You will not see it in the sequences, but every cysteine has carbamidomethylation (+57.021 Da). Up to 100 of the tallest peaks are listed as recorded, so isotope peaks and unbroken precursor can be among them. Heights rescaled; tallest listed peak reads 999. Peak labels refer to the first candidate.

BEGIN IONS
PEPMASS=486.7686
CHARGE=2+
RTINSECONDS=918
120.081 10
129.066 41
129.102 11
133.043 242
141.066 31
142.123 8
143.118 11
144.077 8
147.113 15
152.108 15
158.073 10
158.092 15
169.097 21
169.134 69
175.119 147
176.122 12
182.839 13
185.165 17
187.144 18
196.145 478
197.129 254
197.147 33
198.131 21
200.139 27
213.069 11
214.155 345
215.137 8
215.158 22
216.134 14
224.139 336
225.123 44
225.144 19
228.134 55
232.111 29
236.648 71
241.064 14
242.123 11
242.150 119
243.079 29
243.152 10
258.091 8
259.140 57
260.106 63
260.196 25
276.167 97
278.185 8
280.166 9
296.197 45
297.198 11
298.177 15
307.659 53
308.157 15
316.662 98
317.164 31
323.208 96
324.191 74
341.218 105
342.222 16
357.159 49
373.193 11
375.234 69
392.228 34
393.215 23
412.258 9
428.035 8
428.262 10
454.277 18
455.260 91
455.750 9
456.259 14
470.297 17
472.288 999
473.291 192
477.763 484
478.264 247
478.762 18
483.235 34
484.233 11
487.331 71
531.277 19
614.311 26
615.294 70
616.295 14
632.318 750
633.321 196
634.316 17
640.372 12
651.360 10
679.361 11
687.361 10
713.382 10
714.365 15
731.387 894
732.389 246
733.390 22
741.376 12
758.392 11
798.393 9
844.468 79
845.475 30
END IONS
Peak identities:
mz,ion
472.288,y4
731.387,y6
632.318,y5
477.763,prec-18(2+)
214.155,a2
224.139,b2-18
197.129,int PV
478.264,prec-18(2+) M+1
732.389,y6 M+1
133.043,Imm-C(cam)
633.321,y5 M+1
473.291,y4 M+1
175.119,y1
242.150,b2
341.218,b3
316.662,y5(2+)
276.167,y2
323.208,b3-18
455.260,y4-17
844.468,y7
324.191,b3-17
236.648,y4(2+)
615.294,y5-17
169.134,int PV-28
375.234,y3
260.106,int VC
259.140,y2-17
228.134,y4-17(2+)
307.659,y5-18(2+)
357.159,int VCP
225.123,b2-17
483.235,b4-18
317.164,y5(2+) M+1
845.475,y7 M+1
232.111,int VC-28
614.311,y5-18
733.390,y6 M+2
215.158,a2 M+1
198.131,int PV M+1
225.144,b2-18 M+1
478.762,prec-18(2+) M+2
454.277,y4-18
342.222,b3 M+1
158.092,y1-17
714.365,y6-17
298.177,int PVT
308.157,y5-18(2+) M+1
456.259,y4-17 M+1
616.295,y5-17 M+1
176.122,y1 M+1
679.361,b6-18
373.193,int LVC
243.152,b2 M+1
713.382,y6-18
280.166,int PVT-18
258.091,int CP
Top candidate: QLVCPVTR
Confidence: 0.99
Runners-up: -
Modifications: only the fixed ones
Formula: C41H73N13O12S
Calculated monoisotopic mass: 971.5222 Da
Precursor mass error: +0.4 ppm
Bond coverage: 7 of 7
Protein: Carboxypeptidase N subunit 2 (CPN2, P22792)
Precursor neutral mass: 971.523 Da

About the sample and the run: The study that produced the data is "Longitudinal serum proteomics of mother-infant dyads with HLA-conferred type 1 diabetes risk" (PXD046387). The biological material was derived from Homo sapiens. Recorded for this sample: material: serum; clinical group: HLA-conferred type 1 diabetes risk; time: time of delivery. Protein digestion was performed with trypsin. Instrument and fragmentation method: Q Exactive HF, HCD.